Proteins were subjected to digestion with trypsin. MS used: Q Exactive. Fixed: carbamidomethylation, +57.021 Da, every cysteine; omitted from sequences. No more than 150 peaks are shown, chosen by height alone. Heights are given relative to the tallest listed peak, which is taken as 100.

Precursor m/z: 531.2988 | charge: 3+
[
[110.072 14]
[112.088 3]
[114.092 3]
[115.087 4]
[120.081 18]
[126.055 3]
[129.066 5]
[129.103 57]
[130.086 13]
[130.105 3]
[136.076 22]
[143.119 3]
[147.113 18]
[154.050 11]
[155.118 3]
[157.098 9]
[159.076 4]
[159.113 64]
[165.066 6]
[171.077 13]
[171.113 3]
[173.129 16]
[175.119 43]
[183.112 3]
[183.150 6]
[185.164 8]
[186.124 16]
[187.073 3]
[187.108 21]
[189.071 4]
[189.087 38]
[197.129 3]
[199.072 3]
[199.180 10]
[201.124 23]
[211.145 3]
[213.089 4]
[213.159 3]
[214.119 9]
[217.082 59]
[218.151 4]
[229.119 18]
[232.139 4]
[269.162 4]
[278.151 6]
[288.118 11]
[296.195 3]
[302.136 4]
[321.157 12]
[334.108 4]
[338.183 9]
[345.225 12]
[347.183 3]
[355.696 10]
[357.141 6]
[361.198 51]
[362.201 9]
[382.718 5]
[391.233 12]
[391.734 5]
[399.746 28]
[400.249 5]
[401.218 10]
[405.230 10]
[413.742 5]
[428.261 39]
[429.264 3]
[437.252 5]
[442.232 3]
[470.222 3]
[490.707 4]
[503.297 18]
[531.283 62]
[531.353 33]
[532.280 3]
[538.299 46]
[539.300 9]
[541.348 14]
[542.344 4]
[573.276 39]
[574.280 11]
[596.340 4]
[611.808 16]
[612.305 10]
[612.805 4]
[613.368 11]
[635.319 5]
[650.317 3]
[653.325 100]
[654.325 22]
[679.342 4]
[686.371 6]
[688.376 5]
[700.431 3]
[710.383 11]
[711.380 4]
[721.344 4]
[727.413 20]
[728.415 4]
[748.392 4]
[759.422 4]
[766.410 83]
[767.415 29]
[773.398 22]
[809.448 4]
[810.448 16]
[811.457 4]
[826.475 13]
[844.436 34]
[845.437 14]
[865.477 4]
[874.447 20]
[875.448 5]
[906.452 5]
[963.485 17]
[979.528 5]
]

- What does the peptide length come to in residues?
  It contains 13 residues.

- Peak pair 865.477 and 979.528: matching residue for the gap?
  The gap comes to 114.051. The residue that fits is asparagine (N), residue mass 114.043.

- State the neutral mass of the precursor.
  Take the m/z, subtract 1.00728, multiply what remains by 3, and you get 1590.875 Da.

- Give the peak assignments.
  [(175.119, "y1 +R"), (338.183, "y2 +Y"), (437.252, "y3 +V"), (538.299, "y4 +T"), (653.325, "y5 +D"), (766.410, "y6 +I"), (865.477, "y7 +V"), (979.528, "y8 +N"), (129.103, "b2 2+ +KK"), (613.368, "b5 +DIQ"), (727.413, "b6 +N"), (826.475, "b7 +V"), (413.742, "b7 2+"), (321.157, "y2-NH3"), (635.319, "y5-H2O"), (748.392, "y6-H2O"), (596.340, "b5-NH3"), (710.383, "b6-NH3"), (355.696, "b6-NH3 2+"), (809.448, "b7-NH3"), (405.230, "b7-NH3 2+"), (442.232, "NVID internal"), (112.088, "R-NH3 immonium"), (136.076, "Y immonium"), (539.300, "y4 M+1"), (654.325, "y5 M+1"), (711.380, "b6-NH3 M+1"), (728.415, "b6 M+1"), (767.415, "y6 M+1")]

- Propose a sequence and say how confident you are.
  {"KKDIQNVIDTVYR": "99%"}

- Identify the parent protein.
  DNA-directed RNA polymerase subunit beta' (rpoC, A1B017), residues 599 to 611.

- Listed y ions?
  y1, y2, y3, y4, y5, y6, y7 and y8.

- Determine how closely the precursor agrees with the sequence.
  The theoretical value, m/z 531.2983, yields a relative error of +1.0 ppm.

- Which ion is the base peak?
  mz=653.325; ion=y5; description=the last 5 residues (DTVYR), charge 1+